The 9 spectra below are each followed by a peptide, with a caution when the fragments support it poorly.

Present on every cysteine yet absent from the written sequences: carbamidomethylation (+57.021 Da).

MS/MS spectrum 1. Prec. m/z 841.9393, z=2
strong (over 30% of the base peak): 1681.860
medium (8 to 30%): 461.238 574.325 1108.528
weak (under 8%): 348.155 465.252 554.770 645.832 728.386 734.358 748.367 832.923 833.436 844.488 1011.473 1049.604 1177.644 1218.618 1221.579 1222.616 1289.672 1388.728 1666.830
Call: FGGGSVELLKQM[Oxidation]VSK[hydroxyisobutyryl] with an M+1 precursor - long shot / FGGGSVELLK[hydroxyisobutyryl]Q[Deamidated]M[Oxidation]VSK - long shot / FGGGSVELLK[hydroxyisobutyryl]QM[Oxidation]VSK with an M+1 precursor - long shot
Marked peaks, assuming the first:
ion	m/z
p-17^2	832.923
y(9)	1177.644

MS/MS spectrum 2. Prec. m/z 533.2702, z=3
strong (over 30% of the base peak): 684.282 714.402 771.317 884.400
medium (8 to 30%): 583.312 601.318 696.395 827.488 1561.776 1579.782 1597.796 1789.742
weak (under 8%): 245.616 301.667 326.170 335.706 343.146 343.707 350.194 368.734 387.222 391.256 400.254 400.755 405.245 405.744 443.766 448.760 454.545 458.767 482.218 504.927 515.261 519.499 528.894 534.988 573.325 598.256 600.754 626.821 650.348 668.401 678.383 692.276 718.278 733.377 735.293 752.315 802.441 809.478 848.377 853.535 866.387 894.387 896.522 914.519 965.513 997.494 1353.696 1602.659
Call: EKEK[hydroxyisobutyryl]ILSSDDYGK - long shot / EK[hydroxyisobutyryl]EKILSSDDYGK - long shot
The doubt is over which residue is modified.
Marked peaks, assuming the first:
ion	m/z
b(6)-18^2	405.245
b(7)-18^2	448.760
y(4)	482.218
a(4)	573.325
b(4)-18	583.312
b(4)	601.318
y(6)	684.282
b(5)-18	696.395
b(5)	714.402
y(7)	771.317
b(6)-18	809.478
b(6)	827.488
y(8)-18	866.387
y(8)	884.400
b(7)	914.519
y(9)	997.494
p	1597.796

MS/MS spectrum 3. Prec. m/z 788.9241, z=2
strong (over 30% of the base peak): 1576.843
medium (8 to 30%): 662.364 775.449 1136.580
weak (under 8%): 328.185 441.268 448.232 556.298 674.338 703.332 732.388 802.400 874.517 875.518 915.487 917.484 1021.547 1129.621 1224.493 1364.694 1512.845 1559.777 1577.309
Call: LVDLDM[Oxidation]VLK[hydroxyisobutyryl]CLR - very likely
Marked peaks:
ion	m/z
b(3)	328.185
b(4)	441.268
y(3)	448.232
b(5)	556.298
y(4)	662.364
y(10)-17^2	674.338
b(6)	703.332
y(11)^2	732.388
y(5)	775.449
b(7)	802.400
y(6)	874.517
y(6) iso1	875.518
b(8)	915.487
y(7)	1021.547
b(9)	1129.621
y(8)	1136.580
y(10)	1364.694
p	1576.843

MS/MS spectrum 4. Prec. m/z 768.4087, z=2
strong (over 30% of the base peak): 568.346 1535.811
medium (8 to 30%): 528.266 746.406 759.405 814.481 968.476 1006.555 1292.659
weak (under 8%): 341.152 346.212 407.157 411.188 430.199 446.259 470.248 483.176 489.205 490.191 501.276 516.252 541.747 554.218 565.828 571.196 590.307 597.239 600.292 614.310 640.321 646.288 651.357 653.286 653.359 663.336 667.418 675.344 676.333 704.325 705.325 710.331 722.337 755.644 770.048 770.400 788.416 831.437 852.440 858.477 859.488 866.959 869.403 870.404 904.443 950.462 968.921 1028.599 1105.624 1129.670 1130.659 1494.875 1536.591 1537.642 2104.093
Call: SFGDTK[hydroxyisobutyryl]FVPNLPK - very likely
Marked peaks:
ion	m/z
b(4)	407.157
b(5)-18	490.191
y(5)	568.346
y(11)^2	651.357
y(6)	667.418
b(6)-18	704.325
b(6)	722.337
p-18^2	759.405
y(7)	814.481
b(7)	869.403
b(7) iso1	870.404
b(8)-18	950.462
b(8)	968.476
y(8)	1028.599
y(9)	1129.670
b(11)	1292.659
p	1535.811

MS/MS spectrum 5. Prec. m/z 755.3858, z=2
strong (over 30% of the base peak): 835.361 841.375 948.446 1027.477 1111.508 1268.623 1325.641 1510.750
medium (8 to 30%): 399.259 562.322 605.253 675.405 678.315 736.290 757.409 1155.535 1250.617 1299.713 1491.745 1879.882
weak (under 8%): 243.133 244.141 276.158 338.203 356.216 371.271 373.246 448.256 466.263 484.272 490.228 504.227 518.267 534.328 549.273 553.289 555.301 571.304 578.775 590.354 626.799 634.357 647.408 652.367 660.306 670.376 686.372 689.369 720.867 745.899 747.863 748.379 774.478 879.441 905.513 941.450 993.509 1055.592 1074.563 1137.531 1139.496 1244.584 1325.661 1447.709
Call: ALK[hydroxyisobutyryl]YLVMDEADR - very likely
Marked peaks:
ion	m/z
a(3)	371.271
b(3)	399.259
y(4)	490.228
a(4)	534.328
b(4)	562.322
internal K[hydroxyisobutyryl]YLV	590.354
y(5)	605.253
a(5)	647.408
b(5)	675.405
y(6)	736.290
b(6)	774.478
y(7)	835.361
b(7)	905.513
y(8)	948.446
y(9)	1111.508
y(10)	1325.641

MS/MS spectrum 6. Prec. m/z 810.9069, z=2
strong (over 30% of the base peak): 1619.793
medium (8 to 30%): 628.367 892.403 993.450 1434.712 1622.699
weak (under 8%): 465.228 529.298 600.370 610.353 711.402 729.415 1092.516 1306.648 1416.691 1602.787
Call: SVQK[hydroxyisobutyryl]VTPQSDGSSSK - toss-up
Marked peaks:
ion	m/z
y(5)	465.228
b(4)	529.298
a(5)	600.370
b(5)-18	610.353
b(5)	628.367
b(6)-18	711.402
b(6)	729.415
y(9)	892.403
y(10)	993.450
y(11)	1092.516
y(12)	1306.648
y(13)-18	1416.691
y(13)	1434.712

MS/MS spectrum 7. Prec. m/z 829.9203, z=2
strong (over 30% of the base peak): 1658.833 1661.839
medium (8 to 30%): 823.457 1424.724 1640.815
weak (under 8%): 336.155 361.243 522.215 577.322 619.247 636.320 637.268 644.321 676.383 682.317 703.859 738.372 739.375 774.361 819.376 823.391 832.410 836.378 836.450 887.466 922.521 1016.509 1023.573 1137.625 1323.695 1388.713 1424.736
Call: YATGENTVFVDTK[hydroxyisobutyryl]K - very likely
Marked peaks:
ion	m/z
b(3)	336.155
y(2)	361.243
b(5)	522.215
y(4)	577.322
b(6)-17	619.247
y(5)	676.383
y(12)-18^2	703.859
y(13)-18^2	739.375
y(6)	823.457
b(8)	836.378
y(7)	922.521
y(8)	1023.573
y(9)	1137.625
y(11)	1323.695
y(12)	1424.724
p	1658.833

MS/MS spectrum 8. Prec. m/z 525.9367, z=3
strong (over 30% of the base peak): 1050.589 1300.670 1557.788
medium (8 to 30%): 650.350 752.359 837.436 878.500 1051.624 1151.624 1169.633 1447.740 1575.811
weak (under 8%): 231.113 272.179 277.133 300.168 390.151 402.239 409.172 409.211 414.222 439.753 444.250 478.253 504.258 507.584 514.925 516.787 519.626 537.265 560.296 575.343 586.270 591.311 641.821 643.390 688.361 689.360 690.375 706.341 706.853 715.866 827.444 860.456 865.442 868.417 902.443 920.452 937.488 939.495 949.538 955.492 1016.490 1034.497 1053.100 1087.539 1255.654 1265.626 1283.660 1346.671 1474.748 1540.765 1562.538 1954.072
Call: QFMK[hydroxyisobutyryl]QHVFPAEK - very likely
Marked peaks:
ion	m/z
b(3)-17	390.151
y(7)^2	414.222
y(4)	444.250
y(8)^2	478.253
y(5)	591.311
b(10)-18^2	641.821
y(6)	690.375
b(11)-18^2	706.341
y(11)-17^2	715.866
y(7)	827.444
b(6)-18	868.417
y(8)-18	937.488
y(8)	955.492
y(9)-18	1151.624
y(9)	1169.633
y(10)-17	1283.660
b(10)	1300.670
y(11)	1447.740

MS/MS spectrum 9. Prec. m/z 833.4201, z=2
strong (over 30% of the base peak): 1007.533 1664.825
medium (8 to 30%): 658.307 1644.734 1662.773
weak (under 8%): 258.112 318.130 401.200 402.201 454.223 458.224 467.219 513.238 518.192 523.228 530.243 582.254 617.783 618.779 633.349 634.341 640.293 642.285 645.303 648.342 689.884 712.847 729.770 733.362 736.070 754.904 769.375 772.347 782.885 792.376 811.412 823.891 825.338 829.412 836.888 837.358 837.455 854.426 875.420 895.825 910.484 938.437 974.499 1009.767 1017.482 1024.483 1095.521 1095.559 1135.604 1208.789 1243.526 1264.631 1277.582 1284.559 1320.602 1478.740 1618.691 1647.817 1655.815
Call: LQDTIAK[hydroxyisobutyryl]VEDEYR - toss-up
Marked peaks:
ion	m/z
b(4)	458.224
y(3)	467.219
y(4)	582.254
y(11)^2	712.847
y(7)	1024.483
y(8)	1095.521

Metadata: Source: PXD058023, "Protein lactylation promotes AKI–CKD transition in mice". The sample is from Mus musculus. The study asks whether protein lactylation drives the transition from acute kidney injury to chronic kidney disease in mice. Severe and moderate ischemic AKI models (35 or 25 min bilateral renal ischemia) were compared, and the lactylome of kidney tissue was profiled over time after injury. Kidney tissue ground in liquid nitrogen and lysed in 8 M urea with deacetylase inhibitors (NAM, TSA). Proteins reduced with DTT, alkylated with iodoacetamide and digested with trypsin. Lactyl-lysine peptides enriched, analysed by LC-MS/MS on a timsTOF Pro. Digestion was done with trypsin. The experiment used timsTOF Pro as its mass spectrometer. Processing: isotope clusters collapsed and converted to charge 1; other peaks left as measured.